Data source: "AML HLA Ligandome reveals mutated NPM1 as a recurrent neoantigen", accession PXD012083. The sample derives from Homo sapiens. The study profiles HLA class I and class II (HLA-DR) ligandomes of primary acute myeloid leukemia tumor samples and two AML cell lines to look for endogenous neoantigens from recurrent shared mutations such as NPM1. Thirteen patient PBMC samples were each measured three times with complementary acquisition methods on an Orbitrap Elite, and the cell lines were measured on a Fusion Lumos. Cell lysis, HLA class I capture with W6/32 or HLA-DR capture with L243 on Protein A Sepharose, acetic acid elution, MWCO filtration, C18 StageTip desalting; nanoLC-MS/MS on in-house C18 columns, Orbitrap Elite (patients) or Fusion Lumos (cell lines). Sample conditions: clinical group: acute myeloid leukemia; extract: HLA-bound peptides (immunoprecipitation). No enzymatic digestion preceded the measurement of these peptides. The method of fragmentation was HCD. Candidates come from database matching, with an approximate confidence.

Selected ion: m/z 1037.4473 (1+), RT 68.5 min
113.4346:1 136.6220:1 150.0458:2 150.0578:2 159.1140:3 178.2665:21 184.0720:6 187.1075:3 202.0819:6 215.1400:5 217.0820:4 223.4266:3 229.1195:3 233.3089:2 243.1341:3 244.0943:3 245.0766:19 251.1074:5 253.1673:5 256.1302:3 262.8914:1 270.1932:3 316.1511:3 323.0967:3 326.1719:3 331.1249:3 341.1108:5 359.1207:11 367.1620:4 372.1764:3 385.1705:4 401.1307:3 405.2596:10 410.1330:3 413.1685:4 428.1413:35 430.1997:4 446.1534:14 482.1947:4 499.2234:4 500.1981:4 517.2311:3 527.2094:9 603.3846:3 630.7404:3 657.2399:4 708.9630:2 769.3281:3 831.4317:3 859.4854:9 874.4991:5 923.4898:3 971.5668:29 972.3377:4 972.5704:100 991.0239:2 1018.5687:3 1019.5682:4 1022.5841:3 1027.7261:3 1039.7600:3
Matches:
1) DENSVELTM (0.99)
Calculated mass: 1036.4383 Da
Mass error: +1.7 ppm
Intensity explained: 26%
Cleavages seen: 5 of 8
Source protein: Neutral alpha-glucosidase AB (GANAB, Q14697)
Position in protein: 134-142
Taxon: Homo sapiens
Precursor neutral mass: 1036.440 Da
Matched peaks: 150.0578 y1 +M | 251.1074 y2 +T | 245.0766 b2 +DE | 359.1207 b3 +N | 446.1534 b4 +S | 428.1413 b4-H2O | 527.2094 b5-H2O | 657.2399 b6-NH3 | 769.3281 b7-H2O | 217.0820 a2 | 331.1249 a3 | 316.1511 internal-SVE